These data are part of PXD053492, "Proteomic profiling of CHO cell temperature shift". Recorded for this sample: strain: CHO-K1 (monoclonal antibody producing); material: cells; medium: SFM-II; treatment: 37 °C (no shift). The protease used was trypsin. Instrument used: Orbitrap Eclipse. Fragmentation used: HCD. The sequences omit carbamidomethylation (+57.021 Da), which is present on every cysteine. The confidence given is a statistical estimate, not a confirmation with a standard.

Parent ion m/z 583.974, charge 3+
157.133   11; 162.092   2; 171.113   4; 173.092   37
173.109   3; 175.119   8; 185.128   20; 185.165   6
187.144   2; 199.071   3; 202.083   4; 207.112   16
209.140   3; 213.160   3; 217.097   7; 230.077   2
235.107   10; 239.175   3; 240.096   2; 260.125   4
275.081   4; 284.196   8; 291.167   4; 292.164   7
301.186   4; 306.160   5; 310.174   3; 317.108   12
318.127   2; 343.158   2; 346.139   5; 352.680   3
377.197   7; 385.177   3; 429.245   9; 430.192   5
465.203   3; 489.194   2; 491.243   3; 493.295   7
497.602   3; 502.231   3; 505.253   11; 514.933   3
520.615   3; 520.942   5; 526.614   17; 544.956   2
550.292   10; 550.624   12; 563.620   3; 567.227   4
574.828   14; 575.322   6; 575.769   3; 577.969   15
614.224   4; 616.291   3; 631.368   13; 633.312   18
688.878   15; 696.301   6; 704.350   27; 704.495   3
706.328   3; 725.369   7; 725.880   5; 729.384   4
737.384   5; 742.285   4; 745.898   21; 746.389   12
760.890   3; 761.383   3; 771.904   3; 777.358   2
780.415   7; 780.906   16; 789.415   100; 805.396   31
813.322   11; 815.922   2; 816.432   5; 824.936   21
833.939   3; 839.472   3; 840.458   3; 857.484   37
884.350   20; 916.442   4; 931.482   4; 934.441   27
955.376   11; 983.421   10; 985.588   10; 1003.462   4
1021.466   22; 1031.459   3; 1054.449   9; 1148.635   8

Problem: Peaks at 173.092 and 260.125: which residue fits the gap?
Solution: The spacing of 87.033 matches serine (S), whose residue mass is 87.032.

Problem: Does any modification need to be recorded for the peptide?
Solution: No, there is none to report.

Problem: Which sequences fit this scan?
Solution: TASNDLYKPLRAEGSK (confidence 0.99)

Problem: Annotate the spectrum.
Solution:
- y3, 291.167
- y5, 491.243
- y8, 857.484
- y8++, 429.245
- y9, 985.588
- y9++, 493.295
- y10, 1148.635
- y10++, 574.828
- y11++, 631.368
- y12++, 688.878
- y13++, 745.898
- y13+++, 497.602
- y14++, 789.415
- y14+++, 526.614
- y15++, 824.936
- y15+++, 550.292
- b2, 173.092
- b3, 260.125
- b5, 489.194
- y8-H2O, 839.472
- y8-NH3, 840.458
- y13-NH3++, 737.384
- y14-H2O++, 780.415
- y14-NH3++, 780.906
- y15-H2O++, 815.922
- y15-NH3++, 816.432
- precursor-H2O+++, 577.969
- int(SN), 202.083
- int(ND), 230.077
- int(YK), 292.164
- int(SND), 317.108
- int(SNDL), 430.192
- y15+++ isotope, 550.624
Looks chimeric with: FSETAQQAMR, charge 2, m/z 584.77; its peaks: y1 175.119, b2 235.107, y2 306.160, y3 377.197, y4 505.253, y5 633.312, y6 704.350, y7 805.396, y8 934.441